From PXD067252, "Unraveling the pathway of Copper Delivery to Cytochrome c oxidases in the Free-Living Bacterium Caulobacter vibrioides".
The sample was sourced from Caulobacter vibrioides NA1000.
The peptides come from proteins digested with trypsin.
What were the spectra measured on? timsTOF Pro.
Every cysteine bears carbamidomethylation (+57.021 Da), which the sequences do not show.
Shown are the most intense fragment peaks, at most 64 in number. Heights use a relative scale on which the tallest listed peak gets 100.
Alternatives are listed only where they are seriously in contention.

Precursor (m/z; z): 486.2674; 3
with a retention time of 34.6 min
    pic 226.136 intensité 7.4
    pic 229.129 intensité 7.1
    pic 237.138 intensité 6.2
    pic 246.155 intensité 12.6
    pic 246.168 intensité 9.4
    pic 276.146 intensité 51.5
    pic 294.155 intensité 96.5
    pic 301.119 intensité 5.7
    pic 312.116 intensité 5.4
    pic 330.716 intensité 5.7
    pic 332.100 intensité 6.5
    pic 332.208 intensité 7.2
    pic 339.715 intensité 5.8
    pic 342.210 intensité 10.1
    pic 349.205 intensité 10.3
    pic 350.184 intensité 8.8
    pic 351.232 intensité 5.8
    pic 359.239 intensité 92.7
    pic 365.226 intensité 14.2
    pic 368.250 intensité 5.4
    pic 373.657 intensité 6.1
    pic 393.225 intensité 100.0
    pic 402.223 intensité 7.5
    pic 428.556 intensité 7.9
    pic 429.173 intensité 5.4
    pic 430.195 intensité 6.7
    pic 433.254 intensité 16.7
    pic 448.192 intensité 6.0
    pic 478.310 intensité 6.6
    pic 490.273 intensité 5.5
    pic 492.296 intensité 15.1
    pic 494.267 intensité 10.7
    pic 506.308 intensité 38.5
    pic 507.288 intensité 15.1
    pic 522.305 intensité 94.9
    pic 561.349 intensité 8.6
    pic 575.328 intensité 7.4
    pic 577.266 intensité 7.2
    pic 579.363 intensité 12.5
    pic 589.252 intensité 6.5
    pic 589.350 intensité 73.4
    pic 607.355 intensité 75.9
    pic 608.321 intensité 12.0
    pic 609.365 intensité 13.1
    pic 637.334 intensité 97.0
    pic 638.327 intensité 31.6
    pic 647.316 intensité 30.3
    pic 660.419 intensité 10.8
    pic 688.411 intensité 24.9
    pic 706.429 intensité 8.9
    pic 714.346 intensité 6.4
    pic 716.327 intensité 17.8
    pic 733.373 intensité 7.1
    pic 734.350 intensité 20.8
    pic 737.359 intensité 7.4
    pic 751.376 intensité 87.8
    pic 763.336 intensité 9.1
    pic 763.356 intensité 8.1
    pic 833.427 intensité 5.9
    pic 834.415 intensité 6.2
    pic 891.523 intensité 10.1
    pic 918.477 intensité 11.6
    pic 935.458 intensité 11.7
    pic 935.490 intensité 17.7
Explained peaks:
393.225 b4
637.334 y5
294.155 b3
522.305 y4
359.239 y3
751.376 y6
607.355 b6
589.350 b6-H2O
276.146 b3-H2O
506.308 b5
688.411 b7-H2O
734.350 y6-NH3
935.490 b9
365.226 a4
246.155 y2
579.363 a6
918.477 b9-NH3
342.210 y3-NH3
706.429 b7
402.223 b8-NH3²⁺
229.129 y2-NH3
733.373 y6-H2O
430.195 int TVND
478.310 a5
833.427 y7-NH3
Assignment: GVHVITVNDYLAR (prob. 0.99)
Mods: none
Elemental formula: C65H105N19O19
Error: -2.1 ppm
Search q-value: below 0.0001
Protein match: Protein translocase subunit SecA (secA, B8H392)
Location: 124-136
Residues whose order the peaks leave open: G1-H3, A12-R13